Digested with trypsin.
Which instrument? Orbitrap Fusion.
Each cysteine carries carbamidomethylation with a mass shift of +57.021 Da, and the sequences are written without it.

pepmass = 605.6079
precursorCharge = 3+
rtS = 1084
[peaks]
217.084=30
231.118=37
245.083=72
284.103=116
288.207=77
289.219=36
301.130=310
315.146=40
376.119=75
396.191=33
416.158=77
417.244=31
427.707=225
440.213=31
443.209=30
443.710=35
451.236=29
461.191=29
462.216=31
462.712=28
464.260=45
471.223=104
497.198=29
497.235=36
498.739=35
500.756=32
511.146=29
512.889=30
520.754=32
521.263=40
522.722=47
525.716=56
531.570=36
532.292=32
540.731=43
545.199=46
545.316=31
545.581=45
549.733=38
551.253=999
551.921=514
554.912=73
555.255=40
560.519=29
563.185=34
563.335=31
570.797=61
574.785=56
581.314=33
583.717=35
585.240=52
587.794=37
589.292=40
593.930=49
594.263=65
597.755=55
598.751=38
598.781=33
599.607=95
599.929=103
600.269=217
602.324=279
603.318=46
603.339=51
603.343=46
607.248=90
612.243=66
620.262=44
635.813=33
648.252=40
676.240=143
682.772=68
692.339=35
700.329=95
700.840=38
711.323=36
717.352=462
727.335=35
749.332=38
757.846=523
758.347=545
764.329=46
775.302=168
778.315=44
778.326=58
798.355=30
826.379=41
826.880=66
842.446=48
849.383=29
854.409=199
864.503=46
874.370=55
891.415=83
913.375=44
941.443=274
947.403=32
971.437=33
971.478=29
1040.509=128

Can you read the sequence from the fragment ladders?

The precursor at m/z 605.6079, charge 3+, has a neutral mass of 1813.802 Da.

Stepping through the y ions from the C-terminus, beginning from water plus a proton (19.018):
y2 288.207: +269.189 = maybe L/I + R; order not shown
y3 417.244: +129.037 = E
y5 602.324: +185.080 = maybe A + N, or G + Q; order not shown
y6 717.352: +115.028 = D
y7 854.409: +137.057 = H
y8 941.443: +87.034 = S
y9 1040.509: +99.066 = V
What is left from the last y ion to MH+: 774.30 = unidentified residues

b series read N-terminus first; origin at a proton (1.007):
b2 301.130: +300.123 = maybe H + Y, or N + W; order not shown
b3 416.158: +115.028 = D
b4 545.199: +129.041 = E
b5 676.240: +131.041 = M
b6 775.302: +99.062 = V
b7 874.370: +99.068 = V

From these steps alone: {300.123}DEMVVSHD{185.080}E{269.189}.

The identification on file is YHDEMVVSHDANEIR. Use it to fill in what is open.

The gap of 300.123 is YH, calculated 300.122.
The gap of 185.080 is AN, calculated 185.080.
The gap of 269.189 is IR, calculated 269.185.
Total: 1813.805 Da calculated, 1813.802 Da from the precursor.

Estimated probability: 0.99
Annotation: {"y14^3": 551.25, "y13^2 13C": 758.35, "y13^2": 757.85, "y6": 717.35, "b2": 301.13, "y5": 602.32, "y8": 941.44, "y7^2": 427.71, "prec-NH3^3 13C": 600.27, "y7": 854.41, "b6": 775.30, "b5": 676.24, "y9": 1040.51, "y8^2": 471.22, "prec-NH3^3": 599.93, "prec-H2O^3": 599.61, "y12^2": 700.33, "b10^2": 607.25, "b3": 416.16, "y2": 288.21, "internal DEM": 376.12, "y14^2 13C": 826.88, "b7": 874.37, "b4": 545.20, "b9-H2O^2": 540.73, "y14^2": 826.38, "b9^2": 549.73, "y13-NH3^2": 749.33, "internal MV": 231.12, "y11^2": 635.81, "y9^2": 520.75, "y8-H2O^2": 462.22, "y3": 417.24, "y8-NH3^2": 462.71}